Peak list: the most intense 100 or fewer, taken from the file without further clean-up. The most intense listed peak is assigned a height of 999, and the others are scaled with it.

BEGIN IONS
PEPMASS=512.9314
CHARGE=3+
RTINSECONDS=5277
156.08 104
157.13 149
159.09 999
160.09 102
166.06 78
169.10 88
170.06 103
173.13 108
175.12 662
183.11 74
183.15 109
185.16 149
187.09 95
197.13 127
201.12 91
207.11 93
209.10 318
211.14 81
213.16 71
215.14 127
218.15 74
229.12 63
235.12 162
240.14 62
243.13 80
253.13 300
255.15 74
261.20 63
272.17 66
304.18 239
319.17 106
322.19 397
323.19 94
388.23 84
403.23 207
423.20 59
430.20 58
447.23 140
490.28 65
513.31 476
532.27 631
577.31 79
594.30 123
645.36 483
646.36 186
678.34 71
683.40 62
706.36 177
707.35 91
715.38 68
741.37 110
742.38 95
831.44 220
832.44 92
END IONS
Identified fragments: 175.12 [y1 +R]; 403.23 [y3 +ID]; 532.27 [y4 +E]; 645.36 [y5 +L]; 831.44 [y6 +W]; 209.10 [b2 +HA]; 322.19 [b3 +L]; 490.28 [b5 +PA]; 577.31 [b6 +S]; 706.36 [b7 +E]; 304.18 [b3-18]; 169.10 [int. PA]; 183.15 [int. LP-28]; 201.12 [int. ID-28]; 211.14 [int. LP]; 215.14 [int. LE-28]; 229.12 [int. ID]; 243.13 [int. LE]; 159.09 [imm(W)]; 160.09 [imm(W) M+1]; 323.19 [b3 M+1]; 646.36 [y5 M+1]; 832.44 [y6 M+1]
Candidate: HALPASEWLEIDR
Confidence: very strong
Modified residues: none | Theoretical neutral mass: 1535.7732 Da | Explained intensity: 62% | Cleavages seen: 9 of 12 | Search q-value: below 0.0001 | Neutral mass: 1535.772 Da

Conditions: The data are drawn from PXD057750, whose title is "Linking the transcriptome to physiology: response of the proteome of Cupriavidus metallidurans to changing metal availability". Sample species: Cupriavidus metallidurans CH34. The sample: medium: Tris-buffered mineral salt medium with sodium gluconate. Proteins were digested with trypsin. Peptides were fragmented with HCD and the spectra were recorded on Orbitrap Exploris 480.